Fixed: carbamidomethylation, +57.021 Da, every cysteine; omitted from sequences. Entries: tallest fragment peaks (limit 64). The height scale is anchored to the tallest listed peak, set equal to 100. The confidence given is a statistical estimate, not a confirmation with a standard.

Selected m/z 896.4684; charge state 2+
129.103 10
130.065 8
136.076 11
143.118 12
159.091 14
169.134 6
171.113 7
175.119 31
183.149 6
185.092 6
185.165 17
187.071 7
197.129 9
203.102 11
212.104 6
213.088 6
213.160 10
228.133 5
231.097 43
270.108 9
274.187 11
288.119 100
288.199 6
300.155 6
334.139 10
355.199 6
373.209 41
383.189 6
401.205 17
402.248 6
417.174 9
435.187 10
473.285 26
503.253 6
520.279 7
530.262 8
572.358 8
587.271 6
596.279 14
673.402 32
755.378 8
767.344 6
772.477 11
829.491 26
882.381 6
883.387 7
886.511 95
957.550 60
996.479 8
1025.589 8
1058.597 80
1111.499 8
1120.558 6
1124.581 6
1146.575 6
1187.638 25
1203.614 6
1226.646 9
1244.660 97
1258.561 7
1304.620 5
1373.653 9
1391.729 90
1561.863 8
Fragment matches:
175.119 → y1 +R
288.199 → y2 +L
402.248 → y3 +N
473.285 → y4 +A
572.358 → y5 +V
673.402 → y6 +T
772.477 → y7 +V
829.491 → y8 +G
886.511 → y9 +G
957.550 → y10 +A
1058.597 → y11 +T
1187.638 → y12 +E
1244.660 → y13 +G
1391.729 → y14 +F
231.097 → b2 +TE
288.119 → b3 +G
401.205 → b4 +I
1226.646 → y13-H2O
213.088 → b2-H2O
270.108 → b3-H2O
383.189 → b4-H2O
530.262 → b5-H2O
203.102 → a2
373.209 → a4
143.118 → internal GI-CO
171.113 → internal GI
187.071 → internal EG
228.133 → internal NL
300.155 → internal EGI
334.139 → internal FGE
435.187 → internal FGET
Candidates:
1) TEGIFGETAGGVTVANLR (confidence 99%)
Calculated mass: 1790.9163 Da; Intensity explained: 77%; Protein match: Threonine synthase (thrC-like, Q0RB65); Residues: 359-376; Species: Frankia alni; Order taken from the database: T1-E2

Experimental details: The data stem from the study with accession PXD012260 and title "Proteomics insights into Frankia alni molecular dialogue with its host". Organism: Frankia alni ACN14a. The proteins underwent trypsin digestion. Instrument used: Q Exactive.